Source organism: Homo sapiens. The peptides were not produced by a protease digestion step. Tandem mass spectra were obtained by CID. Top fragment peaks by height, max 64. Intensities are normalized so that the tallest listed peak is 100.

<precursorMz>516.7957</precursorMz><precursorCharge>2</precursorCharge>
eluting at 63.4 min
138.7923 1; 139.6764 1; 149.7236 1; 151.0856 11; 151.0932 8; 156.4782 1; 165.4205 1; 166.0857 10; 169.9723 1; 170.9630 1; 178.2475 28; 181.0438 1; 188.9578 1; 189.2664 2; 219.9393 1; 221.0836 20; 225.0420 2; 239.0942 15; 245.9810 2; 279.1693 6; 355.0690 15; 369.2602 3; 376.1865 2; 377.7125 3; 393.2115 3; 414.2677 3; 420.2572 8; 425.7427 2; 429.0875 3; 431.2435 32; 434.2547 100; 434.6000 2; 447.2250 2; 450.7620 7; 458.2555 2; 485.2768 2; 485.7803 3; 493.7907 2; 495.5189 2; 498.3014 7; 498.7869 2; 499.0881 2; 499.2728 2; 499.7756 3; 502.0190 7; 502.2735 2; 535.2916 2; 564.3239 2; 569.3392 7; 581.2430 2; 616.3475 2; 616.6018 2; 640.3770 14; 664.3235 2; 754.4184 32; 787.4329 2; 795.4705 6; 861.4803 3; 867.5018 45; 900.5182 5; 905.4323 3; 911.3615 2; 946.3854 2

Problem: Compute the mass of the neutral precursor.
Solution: The neutral mass is 1031.577 Da, from (m/z − 1.00728) × 2.

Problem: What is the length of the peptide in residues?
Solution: Peptide length = 9 residues.

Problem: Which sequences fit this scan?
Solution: RVLEAANLF (near certain, 99%)

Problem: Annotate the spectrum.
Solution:
- y1, 166.09
- y2, 279.17
- b3, 369.26
- y3-NH3, 376.19
- b7 2+, 377.71
- y3, 393.21
- b8-NH3 2+, 425.74
- b8 2+, 434.25
- y4-NH3, 447.23
- b4, 498.30
- y5, 535.29
- b5, 569.34
- b6, 640.38
- y6, 664.32
- b7, 754.42
- b8, 867.50

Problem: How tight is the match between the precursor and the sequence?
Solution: The expected m/z is 516.7955, making the error +0.5 ppm.

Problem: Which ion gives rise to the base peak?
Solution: The m/z 434.2547 peak is b8 2+, meaning the first 8 residues (RVLEAANL), charge 2+.

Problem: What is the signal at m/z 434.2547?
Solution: Identity of m/z 434.2547: b8 2+ - the first 8 residues (RVLEAANL), charge 2+.